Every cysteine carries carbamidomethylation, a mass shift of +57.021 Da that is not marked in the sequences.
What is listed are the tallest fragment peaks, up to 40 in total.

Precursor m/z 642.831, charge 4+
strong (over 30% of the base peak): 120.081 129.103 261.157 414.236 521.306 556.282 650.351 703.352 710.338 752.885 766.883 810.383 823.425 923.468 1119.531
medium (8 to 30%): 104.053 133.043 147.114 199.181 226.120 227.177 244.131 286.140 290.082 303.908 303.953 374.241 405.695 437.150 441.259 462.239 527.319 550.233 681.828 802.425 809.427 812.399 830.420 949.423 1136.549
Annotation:
  147.114 y1
  261.157 y2
  374.241 y3
  521.306 y4
  650.351 y5
  810.383 y6
  405.695 y6 2+
  923.468 y7
  462.239 y7 2+
  441.259 b4
  556.282 b5
  703.352 b6
  949.423 b8
  1119.531 b10
  681.828 b12 2+
  710.338 b13 2+
  766.883 b14 2+
  823.425 b15 2+
  129.103 y1-H2O
  244.131 y2-NH3
  199.181 internal II-CO
  227.177 internal II
  286.140 internal DGL
  290.082 internal CE
  414.236 internal DGLK
  437.150 internal CEF
  550.233 internal LCEF
  104.053 Imm-M
  120.081 Imm-F
  133.043 Imm-C(cam)
Best candidate: RIGNN[+0.9840]FMDGLKDGIILCEFINK
Estimated probability: 90%
Also possible: RIGN[+0.9840]NFMDGLKDGIILCEFINK [5%]
PTMs: deamidation on N5
Chemical formula: C113H182N30O34S2
Theoretical neutral mass: 2567.2876 Da
Intensity explained: 84%
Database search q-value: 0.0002
Protein: Calponin-1 (Cnn1, Q08091)
Protein positions: 45-66
Organism: Mus musculus
Order not shown by the fragments: R1-N4, M7-D8, G9-L10, K11-D12

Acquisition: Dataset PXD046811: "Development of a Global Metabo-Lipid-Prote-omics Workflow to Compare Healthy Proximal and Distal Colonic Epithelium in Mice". Taxon: Mus musculus. Recorded for this sample: genotype: wild type; health: healthy. The proteins underwent trypsin digestion. Spectra were recorded on Q Exactive HF-X using HCD fragmentation.